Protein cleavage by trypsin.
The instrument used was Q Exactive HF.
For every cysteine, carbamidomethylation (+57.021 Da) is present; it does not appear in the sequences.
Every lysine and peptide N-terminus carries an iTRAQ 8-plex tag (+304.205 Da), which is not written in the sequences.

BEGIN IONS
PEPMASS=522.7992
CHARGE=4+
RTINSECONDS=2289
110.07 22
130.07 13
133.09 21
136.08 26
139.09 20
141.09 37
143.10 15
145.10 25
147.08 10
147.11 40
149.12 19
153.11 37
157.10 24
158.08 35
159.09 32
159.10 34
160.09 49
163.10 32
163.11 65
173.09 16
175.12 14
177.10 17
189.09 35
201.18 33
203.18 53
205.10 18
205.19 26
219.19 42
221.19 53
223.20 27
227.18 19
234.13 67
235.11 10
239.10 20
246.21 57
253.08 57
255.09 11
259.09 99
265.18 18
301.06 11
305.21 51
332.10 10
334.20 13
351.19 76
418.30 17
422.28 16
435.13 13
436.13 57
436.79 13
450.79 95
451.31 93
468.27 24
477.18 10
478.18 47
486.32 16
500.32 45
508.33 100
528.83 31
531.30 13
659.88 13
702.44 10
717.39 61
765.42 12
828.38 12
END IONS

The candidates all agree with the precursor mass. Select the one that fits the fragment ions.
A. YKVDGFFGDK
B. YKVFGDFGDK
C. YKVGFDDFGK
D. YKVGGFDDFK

Best fit: C
Matched b and y ions stand at 5 for A, 5 for B, 8 for C and 5 for D.

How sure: 99%
Fragment ions: 451.31 y1, 508.33 y2, 468.27 b1, 450.79 b2++, 500.32 b3++, 528.83 b4++, 659.88 b6++, 717.39 b7++, 136.08 immonium Y, 305.21 tag ion